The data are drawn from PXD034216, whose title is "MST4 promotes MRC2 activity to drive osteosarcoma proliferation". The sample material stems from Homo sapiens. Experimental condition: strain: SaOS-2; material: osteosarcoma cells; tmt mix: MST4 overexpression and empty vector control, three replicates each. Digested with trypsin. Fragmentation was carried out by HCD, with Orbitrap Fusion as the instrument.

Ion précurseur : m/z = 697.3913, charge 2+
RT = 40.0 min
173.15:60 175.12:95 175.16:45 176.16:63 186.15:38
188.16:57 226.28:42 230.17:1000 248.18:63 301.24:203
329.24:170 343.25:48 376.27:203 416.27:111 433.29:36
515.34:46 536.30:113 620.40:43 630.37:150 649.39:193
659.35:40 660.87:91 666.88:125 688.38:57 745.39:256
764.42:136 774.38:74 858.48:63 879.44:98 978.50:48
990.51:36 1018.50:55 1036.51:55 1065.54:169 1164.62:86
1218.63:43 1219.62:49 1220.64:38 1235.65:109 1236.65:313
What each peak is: 230.17 intact tag; 301.24 a1; 329.24 b1; 376.27 y1; 416.27 b2; 515.34 b3; 536.30 y2; 630.37 b4; 649.39 y3; 688.38 parent-H2O++; 745.39 b5; 764.42 y4; 858.48 b6; 879.44 y5; 978.50 y6; 990.51 a7; 1018.50 b7; 1065.54 y7
Shortlist: {"[TMT6plex]-VSVDDLC[Carbamidomethyl]K[TMT6plex]": "99%"}
Modified residues: a TMT 6/10/11-plex tag on the N-terminus, carbamidomethylation on C7 and a TMT 6/10/11-plex tag on K8
Error: -0.6 ppm
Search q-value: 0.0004
Protein: Serine/threonine-protein kinase SMG1 (SMG1, Q96Q15)
Position in protein: 3132-3139
Observed mass: 1392.768 Da
Order not fixed by the main ion series: none